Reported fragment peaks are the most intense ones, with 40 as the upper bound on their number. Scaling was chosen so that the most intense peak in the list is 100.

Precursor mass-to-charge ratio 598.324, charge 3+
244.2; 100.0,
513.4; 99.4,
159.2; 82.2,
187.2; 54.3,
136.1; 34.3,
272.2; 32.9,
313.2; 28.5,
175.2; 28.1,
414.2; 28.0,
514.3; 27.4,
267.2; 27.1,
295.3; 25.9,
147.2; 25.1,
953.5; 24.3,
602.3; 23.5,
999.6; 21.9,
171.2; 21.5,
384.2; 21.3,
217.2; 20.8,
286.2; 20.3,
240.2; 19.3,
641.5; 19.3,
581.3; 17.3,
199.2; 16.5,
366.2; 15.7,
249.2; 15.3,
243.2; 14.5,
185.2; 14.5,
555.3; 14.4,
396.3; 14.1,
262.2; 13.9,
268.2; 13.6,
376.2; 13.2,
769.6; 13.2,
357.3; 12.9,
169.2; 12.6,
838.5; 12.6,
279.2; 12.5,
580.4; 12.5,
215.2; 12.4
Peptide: SVVEHELTEQKPIQR [0.99]
Modified residues: none; Chemical formula: C77H129N23O26; Calculated mass: 1791.9479 Da; Bond coverage: 7 of 14; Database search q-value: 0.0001; Source protein: Syntaxin-17 (LOC410719, A0A7M7IHH2)
Identified fragments:
* 159.2 = a2
* 169.2 = b2-H2O
* 175.2 = y1
* 187.2 = b2
* 286.2 = b3
* 513.4 = y4
* 514.3 = y4 iso1
* 641.5 = y5
* 769.6 = y6
* 999.6 = y8

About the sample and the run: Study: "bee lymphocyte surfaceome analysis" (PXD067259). The sample analysed here came from Apis mellifera. Experimental condition: material: hemocytes; extract: cell-surface tryptic shaving peptides. The sample was digested using trypsin. MS/MS on Orbitrap Exploris 240, fragmentation by HCD. Fragments were measured at unit resolution, so match them within 0.5 m/z.